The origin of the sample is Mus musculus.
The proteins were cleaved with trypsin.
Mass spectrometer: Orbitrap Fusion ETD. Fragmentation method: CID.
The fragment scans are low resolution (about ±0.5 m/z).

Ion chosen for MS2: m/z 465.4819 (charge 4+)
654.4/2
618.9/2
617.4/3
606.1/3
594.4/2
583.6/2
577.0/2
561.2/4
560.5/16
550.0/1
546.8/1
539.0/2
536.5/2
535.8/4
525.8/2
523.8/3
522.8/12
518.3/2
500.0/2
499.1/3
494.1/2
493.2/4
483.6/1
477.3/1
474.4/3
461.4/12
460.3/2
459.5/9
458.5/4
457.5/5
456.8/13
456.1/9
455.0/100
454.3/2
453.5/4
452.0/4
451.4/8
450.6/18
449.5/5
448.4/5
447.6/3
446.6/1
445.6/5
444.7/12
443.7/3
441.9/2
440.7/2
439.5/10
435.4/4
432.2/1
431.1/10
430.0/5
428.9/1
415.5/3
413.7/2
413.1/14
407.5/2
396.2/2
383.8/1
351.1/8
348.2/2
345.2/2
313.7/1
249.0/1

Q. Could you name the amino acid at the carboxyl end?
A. Arginine [R].

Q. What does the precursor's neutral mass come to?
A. Multiplying (m/z − 1.00728) by 4 gives a neutral mass of 1857.898 Da.

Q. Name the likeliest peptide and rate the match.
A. (carb)-HIAEEADRKYEEVAR (prob. 85%)

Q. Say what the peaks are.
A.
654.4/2 ?
618.9/2 ?
617.4/3 ?
606.1/3 ?
594.4/2 ?
583.6/2 ?
577.0/2 ?
561.2/4 ?
560.5/16 y14^3
550.0/1 ?
546.8/1 ?
539.0/2 ?
536.5/2 ?
535.8/4 ?
525.8/2 ?
523.8/3 ?
522.8/12 y13^3
518.3/2 ?
500.0/2 ?
499.1/3 ?
494.1/2 ?
493.2/4 ?
483.6/1 ?
477.3/1 ?
474.4/3 ?
461.4/12 p-H2O^4
460.3/2 ?
459.5/9 ?
458.5/4 ?
457.5/5 ?
456.8/13 ?
456.1/9 ?
455.0/100 ?
454.3/2 ?
453.5/4 ?
452.0/4 ?
451.4/8 ?
450.6/18 ?
449.5/5 ?
448.4/5 ?
447.6/3 ?
446.6/1 ?
445.6/5 ?
444.7/12 ?
443.7/3 ?
441.9/2 ?
440.7/2 ?
439.5/10 ?
435.4/4 ?
432.2/1 ?
431.1/10 ?
430.0/5 ?
428.9/1 ?
415.5/3 ?
413.7/2 ?
413.1/14 y10^3
407.5/2 ?
396.2/2 ?
383.8/1 ?
351.1/8 ?
348.2/2 ?
345.2/2 ?
313.7/1 ?
249.0/1 ?

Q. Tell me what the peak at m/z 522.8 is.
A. The ion at m/z 522.8 is y13^3, corresponding to the last 13 residues (AEEADRKYEEVAR), charge 3+.

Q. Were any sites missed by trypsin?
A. 2 altogether: after R8 and K9.

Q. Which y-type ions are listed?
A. y10, y13 and y14.